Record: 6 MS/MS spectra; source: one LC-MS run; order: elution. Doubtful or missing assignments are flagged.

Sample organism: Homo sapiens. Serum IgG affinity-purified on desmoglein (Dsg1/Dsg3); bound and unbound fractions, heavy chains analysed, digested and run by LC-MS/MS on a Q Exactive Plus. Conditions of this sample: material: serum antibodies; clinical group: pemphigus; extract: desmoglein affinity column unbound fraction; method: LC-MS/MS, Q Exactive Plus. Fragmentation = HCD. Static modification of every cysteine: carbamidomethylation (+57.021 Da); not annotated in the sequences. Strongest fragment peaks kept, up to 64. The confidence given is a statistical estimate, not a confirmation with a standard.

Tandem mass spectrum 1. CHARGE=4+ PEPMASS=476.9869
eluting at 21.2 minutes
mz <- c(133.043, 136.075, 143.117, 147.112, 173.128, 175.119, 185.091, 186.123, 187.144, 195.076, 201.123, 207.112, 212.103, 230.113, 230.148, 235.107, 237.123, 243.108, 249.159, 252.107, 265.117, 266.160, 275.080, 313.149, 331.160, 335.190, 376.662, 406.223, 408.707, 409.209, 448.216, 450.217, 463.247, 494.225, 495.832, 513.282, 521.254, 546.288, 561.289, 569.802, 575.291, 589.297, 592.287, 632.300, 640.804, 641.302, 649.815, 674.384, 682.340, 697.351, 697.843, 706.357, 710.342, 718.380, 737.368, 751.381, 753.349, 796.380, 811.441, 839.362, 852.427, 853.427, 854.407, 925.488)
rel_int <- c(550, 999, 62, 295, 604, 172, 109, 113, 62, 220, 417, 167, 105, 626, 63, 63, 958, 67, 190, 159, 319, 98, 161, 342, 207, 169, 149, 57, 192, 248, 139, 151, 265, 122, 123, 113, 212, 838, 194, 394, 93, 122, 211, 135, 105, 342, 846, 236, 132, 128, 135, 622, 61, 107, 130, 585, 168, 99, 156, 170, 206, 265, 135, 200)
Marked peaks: y_1 = 147.112, y_5 = 546.288, y_6 = 674.384, y_7 = 811.441, y_7^2+ = 406.223, y_8 = 925.488, y_8^2+ = 463.247, y_10^2+ = 569.802, y_11^2+ = 649.815, y_12^2+ = 706.357, b_2 = 230.113, b_3 = 331.160, b_4 = 494.225, y_2-18 = 230.148, y_10-17^2+ = 561.289, y_11-18^2+ = 640.804, y_11-17^2+ = 641.302, y_12-18^2+ = 697.351, y_12-17^2+ = 697.843, b_2-18 = 212.103, b_3-18 = 313.149, b_5-18 = 589.297, int(PS) = 185.091, int(TY-28) = 237.123, int(NH) = 252.107, int(TY) = 265.117, int(HK) = 266.160, int(CN) = 275.080, imm. C(cam) = 133.043, imm. Y = 136.075
Rank 1: TQTYICNVNHKPSNTK, 0.99
PTMs: only the fixed ones

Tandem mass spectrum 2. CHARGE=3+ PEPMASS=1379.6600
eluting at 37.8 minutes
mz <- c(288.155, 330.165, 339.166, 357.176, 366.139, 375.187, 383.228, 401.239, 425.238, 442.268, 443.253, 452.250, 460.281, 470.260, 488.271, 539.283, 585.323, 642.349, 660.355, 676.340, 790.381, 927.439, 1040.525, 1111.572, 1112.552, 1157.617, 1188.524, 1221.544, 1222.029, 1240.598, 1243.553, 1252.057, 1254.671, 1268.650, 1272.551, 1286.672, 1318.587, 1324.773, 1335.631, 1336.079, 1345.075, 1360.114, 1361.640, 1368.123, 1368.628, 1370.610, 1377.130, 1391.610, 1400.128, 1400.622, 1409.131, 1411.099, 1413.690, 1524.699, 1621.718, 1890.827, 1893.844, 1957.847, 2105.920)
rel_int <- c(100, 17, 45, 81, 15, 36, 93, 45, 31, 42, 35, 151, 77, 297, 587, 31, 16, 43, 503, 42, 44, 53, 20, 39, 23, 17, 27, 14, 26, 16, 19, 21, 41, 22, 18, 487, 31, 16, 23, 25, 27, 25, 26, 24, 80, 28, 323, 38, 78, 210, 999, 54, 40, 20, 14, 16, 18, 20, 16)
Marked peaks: y_4 = 539.283, y_5 = 676.340, y_6 = 790.381, y_7 = 927.439, y_8 = 1040.525, y_9 = 1111.572, y_10 = 1240.598, y_12 = 1524.699, y_16 = 1957.847, y_5-17^2+ = 330.165, y_21-18^2+ = 1243.553, y_23-18^2+ = 1400.622
Rank 1: LYSRLTVDKSRWQEGNVFSCSVM(+15.99)HEALHNHYTQK, 0.90
PTMs: oxidation on M23

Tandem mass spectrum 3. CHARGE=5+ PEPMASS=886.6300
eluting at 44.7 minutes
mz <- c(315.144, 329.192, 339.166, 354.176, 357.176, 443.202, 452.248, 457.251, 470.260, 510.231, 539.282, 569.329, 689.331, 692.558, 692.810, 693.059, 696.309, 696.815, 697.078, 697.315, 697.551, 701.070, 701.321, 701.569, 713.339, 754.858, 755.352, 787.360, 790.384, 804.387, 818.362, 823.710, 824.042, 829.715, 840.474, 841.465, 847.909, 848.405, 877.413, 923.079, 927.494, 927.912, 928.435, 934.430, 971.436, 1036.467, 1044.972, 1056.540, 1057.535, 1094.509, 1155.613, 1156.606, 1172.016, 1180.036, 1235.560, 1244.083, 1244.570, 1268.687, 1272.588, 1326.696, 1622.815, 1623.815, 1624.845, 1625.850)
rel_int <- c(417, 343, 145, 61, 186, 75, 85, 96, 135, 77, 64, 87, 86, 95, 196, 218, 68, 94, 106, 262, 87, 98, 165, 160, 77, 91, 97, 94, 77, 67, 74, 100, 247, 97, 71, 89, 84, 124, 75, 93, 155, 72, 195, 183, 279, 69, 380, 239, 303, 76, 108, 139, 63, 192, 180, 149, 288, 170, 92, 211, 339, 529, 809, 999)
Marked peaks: y_4 = 539.282, y_6 = 790.384, y_11^2+ = 689.331, y_12^2+ = 754.858, y_13^2+ = 804.387, y_14^2+ = 847.909, y_15^2+ = 927.912, y_16^2+ = 971.436, y_17^2+ = 1044.972, y_18^2+ = 1094.509, y_20^2+ = 1180.036, y_21^2+ = 1244.083, y_21^3+ = 829.715, y_23^3+ = 934.430, b_5 = 701.321, y_17-17^2+ = 1036.467, y_21-17^2+ = 1235.560, int(WQQ) = 443.202, y_12^2+ isotope = 755.352, y_14^2+ isotope = 848.405
Rank 1: (+43.01)-FFLYSKLTVDKSRWQQGNVFSCSVMHEALHNHYTQK, 0.90
PTMs: carbamylation on the N-terminus

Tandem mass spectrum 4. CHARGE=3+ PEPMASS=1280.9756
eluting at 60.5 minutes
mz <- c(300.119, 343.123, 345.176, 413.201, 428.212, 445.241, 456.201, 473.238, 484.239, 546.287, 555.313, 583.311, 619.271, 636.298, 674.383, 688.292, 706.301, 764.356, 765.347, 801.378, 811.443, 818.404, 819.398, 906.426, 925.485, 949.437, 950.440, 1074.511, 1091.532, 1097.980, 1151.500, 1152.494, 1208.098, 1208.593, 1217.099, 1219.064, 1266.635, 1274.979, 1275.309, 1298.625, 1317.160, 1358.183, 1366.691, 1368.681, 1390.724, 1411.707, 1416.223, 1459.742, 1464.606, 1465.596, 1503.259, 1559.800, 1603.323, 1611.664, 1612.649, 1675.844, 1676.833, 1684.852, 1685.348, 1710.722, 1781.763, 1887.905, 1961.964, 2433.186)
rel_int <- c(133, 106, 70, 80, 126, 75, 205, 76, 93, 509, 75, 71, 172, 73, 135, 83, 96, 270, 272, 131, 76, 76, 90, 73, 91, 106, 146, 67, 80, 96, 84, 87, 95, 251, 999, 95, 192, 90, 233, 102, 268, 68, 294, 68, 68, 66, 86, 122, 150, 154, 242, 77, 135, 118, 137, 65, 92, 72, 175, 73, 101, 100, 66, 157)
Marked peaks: y_5 = 546.287, y_6 = 674.383, y_7 = 811.443, y_8 = 925.485, y_11 = 1298.625, y_12 = 1411.707, y_14 = 1675.844, y_17 = 1961.964, y_22 = 2433.186, y_22^2+ = 1217.099, y_23^2+ = 1266.635, y_24^2+ = 1317.160, y_25^2+ = 1366.691, y_26^2+ = 1416.223, y_27^2+ = 1459.742, y_28^2+ = 1503.259, y_29^2+ = 1559.800, y_30^2+ = 1603.323, y_31^2+ = 1684.852, b_5 = 473.238, b_6 = 636.298, y_3-17 = 345.176, y_16-17 = 1887.905, y_22-18^2+ = 1208.098, y_25-17^2+ = 1358.183, b_4-17 = 343.123, b_5-17 = 456.201, b_6-17 = 619.271, b_7-17 = 706.301, b_8-18 = 818.404, b_8-17 = 819.398, b_9-17 = 906.426, b_11-18 = 1091.532, b_14-18 = 1390.724, a_5 = 445.241, precursor-18^3+ = 1274.979, precursor-17^3+ = 1275.309, y_22-18^2+ isotope = 1208.593, y_31^2+ isotope = 1685.348
Rank 1: QSSGLYSLSSVVTVPSSSLGTQTYICNVNHKPSNTK, 0.99
PTMs: only the fixed ones

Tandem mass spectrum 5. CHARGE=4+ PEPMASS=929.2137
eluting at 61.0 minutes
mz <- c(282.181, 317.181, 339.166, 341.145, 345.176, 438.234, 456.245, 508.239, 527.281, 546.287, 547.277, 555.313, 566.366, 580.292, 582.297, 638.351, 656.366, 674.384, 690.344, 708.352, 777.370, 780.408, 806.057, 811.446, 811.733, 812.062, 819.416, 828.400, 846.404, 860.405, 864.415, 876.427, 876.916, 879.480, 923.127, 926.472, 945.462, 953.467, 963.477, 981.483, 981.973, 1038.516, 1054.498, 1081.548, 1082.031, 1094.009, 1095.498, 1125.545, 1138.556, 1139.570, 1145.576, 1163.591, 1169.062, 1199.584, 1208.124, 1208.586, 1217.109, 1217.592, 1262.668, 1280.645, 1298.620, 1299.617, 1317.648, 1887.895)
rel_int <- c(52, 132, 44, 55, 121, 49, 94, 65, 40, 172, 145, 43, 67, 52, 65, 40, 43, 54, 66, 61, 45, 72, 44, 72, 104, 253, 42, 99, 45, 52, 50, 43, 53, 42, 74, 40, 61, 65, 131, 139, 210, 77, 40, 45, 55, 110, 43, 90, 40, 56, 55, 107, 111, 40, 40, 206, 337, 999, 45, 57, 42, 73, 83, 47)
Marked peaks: y_5 = 546.287, y_6 = 674.384, y_7 = 811.446, y_8 = 926.472, y_10 = 1139.570, y_11 = 1299.617, y_16^2+ = 953.467, y_17^2+ = 981.973, y_18^2+ = 1038.516, y_19^2+ = 1082.031, y_20^2+ = 1125.545, y_21^2+ = 1169.062, y_22^2+ = 1217.592, y_22^3+ = 812.062, y_24^2+ = 1317.648, b_4 = 345.176, b_5 = 508.239, b_7 = 708.352, b_10 = 981.483, y_6-18 = 656.366, y_16-18 = 1887.895, y_22-18^2+ = 1208.586, b_7-18 = 690.344, b_8-18 = 777.370, b_9-18 = 864.415, b_10-18 = 963.477, b_12-18 = 1163.591, b_13-18 = 1262.668, a_4 = 317.181
Rank 1: SSGLYSLSSVVTVPSSSLGTQTYICNVN(+0.98)HKPSNTK, 0.95
PTMs: deamidation on N28

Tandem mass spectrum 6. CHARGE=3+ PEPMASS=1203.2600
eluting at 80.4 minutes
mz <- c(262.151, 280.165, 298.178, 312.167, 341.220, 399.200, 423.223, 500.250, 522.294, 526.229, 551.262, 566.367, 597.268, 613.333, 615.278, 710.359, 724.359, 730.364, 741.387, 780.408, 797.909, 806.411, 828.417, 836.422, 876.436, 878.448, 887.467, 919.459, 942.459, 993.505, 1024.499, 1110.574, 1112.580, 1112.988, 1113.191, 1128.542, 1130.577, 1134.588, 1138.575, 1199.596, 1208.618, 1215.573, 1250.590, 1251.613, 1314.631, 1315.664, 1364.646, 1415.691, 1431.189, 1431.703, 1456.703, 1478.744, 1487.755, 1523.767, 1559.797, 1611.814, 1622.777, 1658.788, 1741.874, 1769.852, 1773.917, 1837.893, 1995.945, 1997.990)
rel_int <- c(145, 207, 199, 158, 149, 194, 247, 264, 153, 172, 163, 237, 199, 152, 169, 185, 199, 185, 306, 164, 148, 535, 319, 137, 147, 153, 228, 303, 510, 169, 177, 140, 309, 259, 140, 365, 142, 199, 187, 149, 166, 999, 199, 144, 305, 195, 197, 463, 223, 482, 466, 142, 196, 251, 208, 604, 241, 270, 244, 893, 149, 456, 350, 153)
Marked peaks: y_3 = 312.167, y_4 = 399.200, y_5 = 500.250, y_6 = 613.333, y_8 = 741.387, y_9 = 828.417, y_10 = 942.459, y_11 = 1128.542, y_12 = 1215.573, y_13 = 1314.631, y_14 = 1415.691, y_16 = 1611.814, y_16^2+ = 806.411, y_18 = 1837.893, y_18^2+ = 919.459, y_26^2+ = 1431.703, y_28^2+ = 1523.767, y_16-17^2+ = 797.909, b_8-18 = 615.278, int(PVT-18) = 280.165, int(PVT) = 298.178, int(PEPV) = 423.223
Rank 1: STSGGTAALGCLVK(+42.01)DYFPEPVTVSWNSGALTSGVH, 0.65; (+42.01)-STSGGTAALGCLVKDYFPEPVTVSWNSGALTSGVH, 0.25
The doubt is over which residue is modified.